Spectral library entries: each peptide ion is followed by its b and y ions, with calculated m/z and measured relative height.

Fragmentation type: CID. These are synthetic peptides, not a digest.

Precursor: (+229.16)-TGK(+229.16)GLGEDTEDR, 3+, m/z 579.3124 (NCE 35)
175.119:10 "y1"
290.146:18 "y2"
331.218:2 "b1"
373.252:3 "b3^2+"
401.763:4 "b4^2+"
458.305:10 "b5^2+"
467.709:1 "y8^2+"
486.816:5 "b6^2+"
496.220:3 "y9^2+"
520.236:34 "y4"
551.337:25 "b7^2+"
608.851:95 "b8^2+"
635.263:8 "y5"
659.374:14 "b9^2+"
674.849:2 "y10^2+"
703.360:10 "y11^2+"
723.896:68 "b10^2+"
745.497:7 "b3"
764.306:2 "y6"
781.409:100 "b11^2+"
802.519:2 "b4"
821.327:3 "y7"
991.433:2 "y9"
1405.712:1 "y11"

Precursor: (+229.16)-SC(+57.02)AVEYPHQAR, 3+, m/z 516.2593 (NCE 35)
175.119:8 "y1"
246.156:4 "y2"
256.140:36 "y4^2+"
304.667:38 "y5^2+"
317.202:1 "b1"
374.215:17 "y3"
386.198:27 "y6^2+"
450.720:8 "y7^2+"
477.233:16 "b2"
500.254:45 "y8^2+"
511.274:11 "y4"
548.270:37 "b3"
587.282:9 "b8^2+"
608.326:100 "y5"
615.788:5 "y10^2+"
647.338:28 "b4"
651.311:10 "b9^2+"
686.829:10 "b10^2+"
771.390:21 "y6"
776.381:77 "b5"
900.432:13 "y7"
939.444:21 "b6"

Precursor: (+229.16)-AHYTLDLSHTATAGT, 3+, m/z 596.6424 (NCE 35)
177.087:1 "y2"
248.124:5 "y3"
301.207:4 "b1"
329.661:3 "y7^2+"
349.172:3 "y4"
351.692:13 "b4^2+"
408.234:9 "b5^2+"
429.719:9 "y9^2+"
438.266:8 "b2"
465.748:31 "b6^2+"
487.233:5 "y10^2+"
521.257:5 "y6"
522.290:24 "b7^2+"
543.775:8 "y11^2+"
565.806:29 "b8^2+"
601.330:3 "b3"
634.335:5 "b9^2+"
658.315:3 "y7"
675.830:3 "y13^2+"
684.859:11 "b10^2+"
702.377:8 "b4"
720.378:45 "b11^2+"
744.360:4 "y14^2+"
745.348:8 "y8"
770.901:69 "b12^2+"
806.420:100 "b13^2+"
815.461:20 "b5"
834.931:93 "b14^2+"
858.432:1 "y9"
930.488:4 "b6"
973.458:4 "y10"
1086.543:1 "y11"

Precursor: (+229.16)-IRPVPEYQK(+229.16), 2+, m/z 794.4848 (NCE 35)
343.254:14 "b1"
376.276:30 "y1"
447.250:2 "y5^2+"
461.290:2 "b6^2+"
499.355:31 "b2"
504.334:11 "y2"
542.821:2 "b7^2+"
596.408:2 "b3"
606.851:3 "b8^2+"
623.361:6 "y8^2+"
667.398:76 "y3"
695.477:20 "b4"
893.493:72 "y5"
921.572:73 "b6"
992.561:2 "y6"
1084.635:9 "b7"
1089.614:100 "y7"
1212.694:30 "b8"
1245.715:5 "y8"

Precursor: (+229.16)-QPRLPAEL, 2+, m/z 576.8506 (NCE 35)
261.145:2 "y2"
332.182:2 "y3"
358.229:55 "b1"
362.737:10 "b4^2+"
398.240:2 "y7^2+"
411.263:11 "b5^2+"
429.234:19 "y4"
446.782:26 "b6^2+"
455.282:3 "b2"
511.303:100 "b7^2+"
542.318:30 "y5"
611.383:8 "b3"
698.420:2 "y6"
724.467:8 "b4"
795.472:87 "y7"
892.557:4 "b6"
1021.599:3 "b7"